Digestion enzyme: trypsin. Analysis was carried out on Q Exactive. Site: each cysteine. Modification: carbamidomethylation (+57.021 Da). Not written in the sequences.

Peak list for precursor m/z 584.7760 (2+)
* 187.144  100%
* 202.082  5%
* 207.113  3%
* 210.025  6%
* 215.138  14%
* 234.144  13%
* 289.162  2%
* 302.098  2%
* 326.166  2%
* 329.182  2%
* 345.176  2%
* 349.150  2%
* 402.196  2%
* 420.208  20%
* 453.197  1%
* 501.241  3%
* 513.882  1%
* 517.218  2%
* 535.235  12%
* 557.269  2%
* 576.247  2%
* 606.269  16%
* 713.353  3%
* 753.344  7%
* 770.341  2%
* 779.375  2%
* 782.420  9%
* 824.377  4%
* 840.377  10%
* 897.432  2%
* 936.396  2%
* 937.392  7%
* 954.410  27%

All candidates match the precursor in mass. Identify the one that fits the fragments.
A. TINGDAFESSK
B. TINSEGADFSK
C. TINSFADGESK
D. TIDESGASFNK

Best fit: C

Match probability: 99%
Ion assignments:
y2	234.144
y4	420.208
y5	535.235
y6	606.269
y7	753.344
y8	840.377
y9	954.410
b2	215.138
b3	329.182
y3-H2O	345.176
y4-H2O	402.196
y5-H2O	517.218
y9-H2O	936.396
y9-NH3	937.392
a2	187.144
NS internal	202.082
DGE internal	302.098
NSF internal	349.150